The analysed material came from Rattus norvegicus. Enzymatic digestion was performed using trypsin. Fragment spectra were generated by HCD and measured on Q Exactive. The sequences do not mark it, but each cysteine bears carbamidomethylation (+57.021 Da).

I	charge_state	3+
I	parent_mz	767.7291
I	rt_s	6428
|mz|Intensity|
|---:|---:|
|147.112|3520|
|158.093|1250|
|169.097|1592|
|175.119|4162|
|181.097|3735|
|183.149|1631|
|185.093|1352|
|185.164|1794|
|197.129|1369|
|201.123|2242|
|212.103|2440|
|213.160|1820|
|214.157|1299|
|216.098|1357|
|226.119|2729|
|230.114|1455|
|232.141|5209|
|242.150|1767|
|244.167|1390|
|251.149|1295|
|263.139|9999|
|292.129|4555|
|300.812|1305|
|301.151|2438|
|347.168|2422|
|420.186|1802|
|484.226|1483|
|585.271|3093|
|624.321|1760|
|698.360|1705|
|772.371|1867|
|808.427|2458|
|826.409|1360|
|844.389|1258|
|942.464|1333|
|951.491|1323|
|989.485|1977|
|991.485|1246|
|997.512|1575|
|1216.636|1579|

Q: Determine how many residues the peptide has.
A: Residue count: 19.

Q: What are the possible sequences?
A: YQQLLLHTDSLYQLTHN[+0.9840]GR (confidence 0.99)

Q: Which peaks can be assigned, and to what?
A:
mz,ion
175.12,y1
232.14,y2
347.17,y3
484.23,y4
585.27,y5
698.36,y6
826.41,y7
989.49,y8
292.13,b2
420.19,b3
158.09,y1-NH3